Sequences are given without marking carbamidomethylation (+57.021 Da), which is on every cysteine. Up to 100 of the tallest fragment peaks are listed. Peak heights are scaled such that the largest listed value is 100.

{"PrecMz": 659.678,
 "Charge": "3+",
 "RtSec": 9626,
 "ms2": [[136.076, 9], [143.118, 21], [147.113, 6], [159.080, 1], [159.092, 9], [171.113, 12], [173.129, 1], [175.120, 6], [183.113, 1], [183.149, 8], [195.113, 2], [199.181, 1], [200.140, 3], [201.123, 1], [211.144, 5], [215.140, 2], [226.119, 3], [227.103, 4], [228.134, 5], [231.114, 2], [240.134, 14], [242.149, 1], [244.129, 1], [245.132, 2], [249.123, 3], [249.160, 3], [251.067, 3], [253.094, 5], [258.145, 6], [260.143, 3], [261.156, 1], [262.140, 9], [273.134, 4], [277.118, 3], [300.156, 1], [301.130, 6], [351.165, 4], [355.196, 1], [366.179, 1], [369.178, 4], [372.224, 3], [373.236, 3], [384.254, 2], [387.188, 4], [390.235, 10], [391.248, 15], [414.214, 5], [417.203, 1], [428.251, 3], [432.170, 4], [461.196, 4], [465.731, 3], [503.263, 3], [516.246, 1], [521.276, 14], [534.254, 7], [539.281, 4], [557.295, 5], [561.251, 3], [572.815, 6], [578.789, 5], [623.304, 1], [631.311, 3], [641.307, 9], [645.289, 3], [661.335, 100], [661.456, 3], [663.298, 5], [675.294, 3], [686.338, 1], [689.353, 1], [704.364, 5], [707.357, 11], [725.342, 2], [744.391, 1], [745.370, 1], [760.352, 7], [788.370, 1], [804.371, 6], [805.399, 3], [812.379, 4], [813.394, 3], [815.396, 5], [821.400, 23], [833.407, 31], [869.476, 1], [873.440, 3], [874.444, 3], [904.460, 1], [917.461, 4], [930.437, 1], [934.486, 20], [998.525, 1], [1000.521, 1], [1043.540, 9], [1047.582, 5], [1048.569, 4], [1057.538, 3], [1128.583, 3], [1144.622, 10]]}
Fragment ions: 147.113 -> y1 +K, 262.140 -> y2 +D, 390.235 -> y3 +K, 521.276 -> y4 +M, 707.357 -> y5 +W, 821.400 -> y6 +N, 934.486 -> y7 +L, 1144.622 -> y9 +PL, 572.815 -> y9 2+, 171.113 -> b2 +AV, 300.156 -> b3 +E, 428.251 -> b4 +K, 557.295 -> b5 +E, 704.364 -> b6 +F, 833.407 -> b7 +E, 417.203 -> b7 2+, 465.731 -> b8 2+ +P, 1043.540 -> b9 +L, 244.129 -> y2-H2O, 372.224 -> y3-H2O, 503.263 -> y4-H2O, 804.371 -> y6-NH3, 917.461 -> y7-NH3, 539.281 -> b5-H2O, 815.396 -> b7-H2O, 143.118 -> a2, 183.149 -> PL-CO internal, 200.140 -> LN-CO internal, 211.144 -> PL internal, 227.103 -> EP internal, 228.134 -> LN internal, 240.134 -> EK-H2O internal, 249.123 -> EF-CO internal, 258.145 -> EK internal, 260.143 -> MK internal, 273.134 -> NW-CO internal, 277.118 -> EF internal, 301.130 -> NW internal, 369.178 -> EKE-H2O internal, 387.188 -> EKE internal, 414.214 -> LNW internal, 432.170 -> NWM internal, 534.254 -> EKEF internal, 561.251 -> WMKD internal, 159.092 -> W immonium
Ranked matches: {"AVEKEFEPLLNWMKDK": "99%"}
Theoretical neutral mass: 1976.0077 Da
Species: Homo sapiens
Residues the ladder does not order: A1-V2

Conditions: This sample is of Homo sapiens origin. Sample details: material: colon mucosa biopsy (sigmoid); clinical group: ulcerative colitis (non-inflamed tissue); method: nanoLC C18, Q Exactive Plus, positive DDA, label-free. MS2 fragmentation method: HCD.